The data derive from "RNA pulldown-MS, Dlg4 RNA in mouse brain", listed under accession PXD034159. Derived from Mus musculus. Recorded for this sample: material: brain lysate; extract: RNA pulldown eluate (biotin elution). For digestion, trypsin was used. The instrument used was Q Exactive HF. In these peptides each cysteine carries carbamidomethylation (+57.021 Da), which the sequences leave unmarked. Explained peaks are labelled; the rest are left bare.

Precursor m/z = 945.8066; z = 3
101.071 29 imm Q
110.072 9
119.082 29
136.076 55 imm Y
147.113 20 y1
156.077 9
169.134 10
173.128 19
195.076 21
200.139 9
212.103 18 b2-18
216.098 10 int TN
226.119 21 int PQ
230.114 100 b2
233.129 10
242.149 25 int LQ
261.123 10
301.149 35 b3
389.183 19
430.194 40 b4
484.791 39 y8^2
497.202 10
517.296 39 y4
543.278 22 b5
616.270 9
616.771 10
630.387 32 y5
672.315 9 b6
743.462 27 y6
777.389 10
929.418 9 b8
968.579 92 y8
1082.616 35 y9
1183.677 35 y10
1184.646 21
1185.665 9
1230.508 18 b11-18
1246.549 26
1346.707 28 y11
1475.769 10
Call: TQAEIEQEM[+15.9949]ATLQYTNPQLLEQLK, 99%
Modifications: oxidation on M9 | Elemental formula: C122H199N31O44S | Precursor mass error: -1.0 ppm | Share of listed intensity explained: 75% | Bonds covered: 14 of 23 | Species: Mus musculus | Stretches of unproven order: T1-Q2, Q7-E8, M9-Q13, P17-Q18, E21-L23